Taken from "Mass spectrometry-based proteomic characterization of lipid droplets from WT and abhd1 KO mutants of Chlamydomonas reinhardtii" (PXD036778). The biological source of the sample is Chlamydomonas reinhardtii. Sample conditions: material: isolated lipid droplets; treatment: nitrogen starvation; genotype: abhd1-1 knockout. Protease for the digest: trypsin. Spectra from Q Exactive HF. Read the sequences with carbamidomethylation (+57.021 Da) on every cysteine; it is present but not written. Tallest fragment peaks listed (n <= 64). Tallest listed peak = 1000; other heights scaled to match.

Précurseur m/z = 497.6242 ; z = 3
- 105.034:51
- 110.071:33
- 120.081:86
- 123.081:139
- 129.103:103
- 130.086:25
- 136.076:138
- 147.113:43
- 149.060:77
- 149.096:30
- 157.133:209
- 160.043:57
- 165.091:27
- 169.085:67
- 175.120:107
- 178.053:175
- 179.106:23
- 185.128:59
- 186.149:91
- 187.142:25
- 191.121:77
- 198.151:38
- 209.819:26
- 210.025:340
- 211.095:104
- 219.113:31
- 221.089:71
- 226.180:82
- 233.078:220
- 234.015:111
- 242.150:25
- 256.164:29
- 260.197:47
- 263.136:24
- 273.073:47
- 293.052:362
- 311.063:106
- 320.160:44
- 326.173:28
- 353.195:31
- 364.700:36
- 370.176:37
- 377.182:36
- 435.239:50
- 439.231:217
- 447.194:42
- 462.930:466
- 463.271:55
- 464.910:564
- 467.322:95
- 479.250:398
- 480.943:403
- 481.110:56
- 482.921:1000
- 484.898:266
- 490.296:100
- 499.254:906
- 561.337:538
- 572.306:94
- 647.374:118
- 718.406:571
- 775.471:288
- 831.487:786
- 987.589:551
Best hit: ALGYVGVLASGKDLK
Est. probability: 0.99
Molecular formula: C68H115N17O20 | Monoisotopic mass: 1489.8504 Da | Cleavages seen: 8 of 14 | Protein's organism: Chlamydomonas reinhardtii
What each peak is: 129.10 is y1-H2O, 130.09 is y1-NH3, 136.08 is Y immonium, 147.11 is y1, 157.13 is a2, 185.13 is b2, 242.15 is b3, 256.16 is int. VGV, 260.20 is y2, 320.16 is int. GYV, 377.18 is int. GYVG, 647.37 is y6, 718.41 is y7, 831.49 is y8, 987.59 is y10